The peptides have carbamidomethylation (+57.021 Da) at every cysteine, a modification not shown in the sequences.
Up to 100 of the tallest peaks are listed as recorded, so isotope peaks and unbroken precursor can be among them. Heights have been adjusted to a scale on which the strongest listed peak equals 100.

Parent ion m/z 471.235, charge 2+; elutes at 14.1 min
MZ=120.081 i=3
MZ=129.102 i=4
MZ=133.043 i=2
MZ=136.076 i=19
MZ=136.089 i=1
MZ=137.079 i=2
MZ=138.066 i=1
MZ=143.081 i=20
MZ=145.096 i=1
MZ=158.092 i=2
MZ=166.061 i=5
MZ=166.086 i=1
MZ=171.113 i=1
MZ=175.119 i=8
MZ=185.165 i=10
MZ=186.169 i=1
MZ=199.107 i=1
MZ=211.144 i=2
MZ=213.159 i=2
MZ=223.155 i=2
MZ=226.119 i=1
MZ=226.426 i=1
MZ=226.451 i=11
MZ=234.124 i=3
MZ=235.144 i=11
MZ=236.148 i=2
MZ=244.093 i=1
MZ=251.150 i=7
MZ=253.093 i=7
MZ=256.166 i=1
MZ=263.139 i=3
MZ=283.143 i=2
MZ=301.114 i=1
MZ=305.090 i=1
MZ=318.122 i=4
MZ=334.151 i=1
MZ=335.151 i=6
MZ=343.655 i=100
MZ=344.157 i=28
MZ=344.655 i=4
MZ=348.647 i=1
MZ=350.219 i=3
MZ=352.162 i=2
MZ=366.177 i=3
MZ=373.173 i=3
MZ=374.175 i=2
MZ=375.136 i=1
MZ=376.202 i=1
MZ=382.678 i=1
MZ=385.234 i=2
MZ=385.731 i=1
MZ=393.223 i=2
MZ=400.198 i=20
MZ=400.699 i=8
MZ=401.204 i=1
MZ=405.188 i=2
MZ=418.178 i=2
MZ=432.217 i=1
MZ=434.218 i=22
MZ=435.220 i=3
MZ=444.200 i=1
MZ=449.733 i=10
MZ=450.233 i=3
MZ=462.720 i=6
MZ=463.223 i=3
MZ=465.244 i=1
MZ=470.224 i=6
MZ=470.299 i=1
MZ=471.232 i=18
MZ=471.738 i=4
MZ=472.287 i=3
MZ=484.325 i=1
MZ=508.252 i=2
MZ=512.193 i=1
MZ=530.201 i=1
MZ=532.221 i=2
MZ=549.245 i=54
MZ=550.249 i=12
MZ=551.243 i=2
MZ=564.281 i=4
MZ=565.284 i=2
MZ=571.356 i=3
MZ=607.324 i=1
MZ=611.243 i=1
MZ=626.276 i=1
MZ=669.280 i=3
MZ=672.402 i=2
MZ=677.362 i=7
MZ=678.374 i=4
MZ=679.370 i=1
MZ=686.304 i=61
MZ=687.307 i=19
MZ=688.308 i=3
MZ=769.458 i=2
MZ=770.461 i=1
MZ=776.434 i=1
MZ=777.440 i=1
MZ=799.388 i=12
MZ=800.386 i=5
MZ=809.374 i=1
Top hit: [+43.0058]-VIHDVCR (90%)
Modifications: carbamylation on the N-terminus; Calculated monoisotopic mass: 940.4549 Da; Explained intensity: 72%; Bond coverage: 6 of 6; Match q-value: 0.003; Species: Homo sapiens; Order taken from the database: none
Explained peaks: [(133.043, "imm(C(cam))"), (143.081, "b1"), (158.092, "y1-17"), (175.119, "y1"), (223.155, "int. IH-28"), (251.150, "int. IH"), (253.093, "int. HD"), (256.166, "b2"), (318.122, "y2-17"), (335.151, "y2"), (343.655, "y5(2+)"), (344.157, "y5(2+) M+1"), (344.655, "y5(2+) M+2"), (352.162, "int. HDV"), (366.177, "int. IHD"), (375.136, "int. DVC"), (393.223, "b3"), (400.198, "y6(2+)"), (400.699, "y6(2+) M+1"), (401.204, "y6(2+) M+2"), (434.218, "y3"), (435.220, "y3 M+1"), (462.720, "parent-17(2+)"), (463.223, "parent-17(2+) M+1"), (465.244, "int. IHDV"), (471.232, "parent(2+)"), (508.252, "b4"), (512.193, "int. HDVC"), (532.221, "y4-17"), (549.245, "y4"), (550.249, "y4 M+1"), (607.324, "b5"), (669.280, "y5-17"), (686.304, "y5"), (687.307, "y5 M+1"), (688.308, "y5 M+2"), (799.388, "y6"), (800.386, "y6 M+1")]

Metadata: Taxon: Homo sapiens. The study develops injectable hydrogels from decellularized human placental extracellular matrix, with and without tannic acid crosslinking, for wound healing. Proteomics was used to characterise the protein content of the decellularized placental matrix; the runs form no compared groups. Sample conditions: material: decellularized placental extracellular matrix. The proteins underwent trypsin digestion. Note that the instrument was Orbitrap Exploris 480.